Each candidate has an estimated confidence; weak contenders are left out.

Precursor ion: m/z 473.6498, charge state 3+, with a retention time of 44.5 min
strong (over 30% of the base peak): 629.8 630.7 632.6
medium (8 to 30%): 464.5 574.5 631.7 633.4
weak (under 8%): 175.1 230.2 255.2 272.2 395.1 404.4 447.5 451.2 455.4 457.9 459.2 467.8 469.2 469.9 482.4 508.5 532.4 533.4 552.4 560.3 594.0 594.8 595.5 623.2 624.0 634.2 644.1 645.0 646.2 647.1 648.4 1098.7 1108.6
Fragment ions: y2 +PR 272.2 | y4 +PI 482.4 | y5²⁺ +K(+304.21) 457.9 | y6²⁺ +T 508.5 | b1 +(+304.21)-V 404.4 | b5²⁺ 574.5 | b6²⁺ +P 623.2 | y2-NH3 255.2 | precursor-H2O³⁺ 467.8
Ranking:
  (+304.21)-VTK(+304.21)PIPR | 0.90
Modified residues: a TMTpro tag on the N-terminus and a TMTpro tag on K3
Formula: C53[13C]14H117N13[15N]4O15
Monoisotopic mass: 1417.9266 Da
Backbone bonds with an ion: 5 of 6
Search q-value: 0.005
Taxon: Homo sapiens
Precursor neutral mass: 1417.928 Da
Order not fixed by the main ion series: P4-I5

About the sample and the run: The sample was prepared from Homo sapiens. Conditions of this sample: strain: neuroblastoma cell line expressing inducible ALK-BirA*; material: cells; extract: streptavidin pull-down of biotinylated proteins. Protease used: trypsin. The spectra come from Orbitrap Fusion Lumos, and fragmentation was by CID. MS2 resolution: low (0.5 m/z tolerance).